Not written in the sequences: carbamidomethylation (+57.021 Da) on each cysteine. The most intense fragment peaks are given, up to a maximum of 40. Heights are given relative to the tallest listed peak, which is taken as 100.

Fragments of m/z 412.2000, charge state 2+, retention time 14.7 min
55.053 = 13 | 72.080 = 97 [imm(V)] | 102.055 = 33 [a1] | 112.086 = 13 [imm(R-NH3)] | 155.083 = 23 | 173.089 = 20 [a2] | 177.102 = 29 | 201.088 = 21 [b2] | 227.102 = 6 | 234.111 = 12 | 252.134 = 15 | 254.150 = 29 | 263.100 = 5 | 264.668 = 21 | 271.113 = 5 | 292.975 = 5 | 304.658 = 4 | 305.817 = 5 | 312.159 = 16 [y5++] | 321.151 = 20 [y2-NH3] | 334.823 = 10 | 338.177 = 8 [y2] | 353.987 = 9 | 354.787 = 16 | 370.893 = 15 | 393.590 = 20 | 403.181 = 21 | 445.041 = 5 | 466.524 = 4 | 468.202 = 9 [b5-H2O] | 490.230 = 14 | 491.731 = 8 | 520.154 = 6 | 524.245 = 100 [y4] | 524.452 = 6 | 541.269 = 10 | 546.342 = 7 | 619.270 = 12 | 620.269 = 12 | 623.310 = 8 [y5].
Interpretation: EAVGEYR
Est. probability: 75%
Also possible: none in contention

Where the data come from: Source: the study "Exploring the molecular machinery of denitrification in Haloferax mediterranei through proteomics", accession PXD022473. The biological material was derived from Haloferax mediterranei ATCC 33500. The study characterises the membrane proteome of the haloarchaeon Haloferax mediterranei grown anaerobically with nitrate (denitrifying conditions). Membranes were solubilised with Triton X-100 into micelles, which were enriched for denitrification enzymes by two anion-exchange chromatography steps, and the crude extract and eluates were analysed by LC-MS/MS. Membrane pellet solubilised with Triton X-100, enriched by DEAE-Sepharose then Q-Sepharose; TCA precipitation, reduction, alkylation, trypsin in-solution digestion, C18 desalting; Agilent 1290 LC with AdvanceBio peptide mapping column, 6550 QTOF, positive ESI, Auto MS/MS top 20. Sample conditions: strain: R-4 (ATCC 33500); material: membrane fraction (detergent micelles); genotype: wild type; treatment: anaerobic with 50 mM nitrate (denitrifying); time: 6 days anaerobic incubation; medium: 20% salt water with 0.5% yeast extract; extract: Triton X-100 solubilised membrane proteins; method: reversed-phase peptide LC, positive ESI QTOF, Auto MS/MS. For digestion, trypsin was used. MS2 fragmentation method: CID.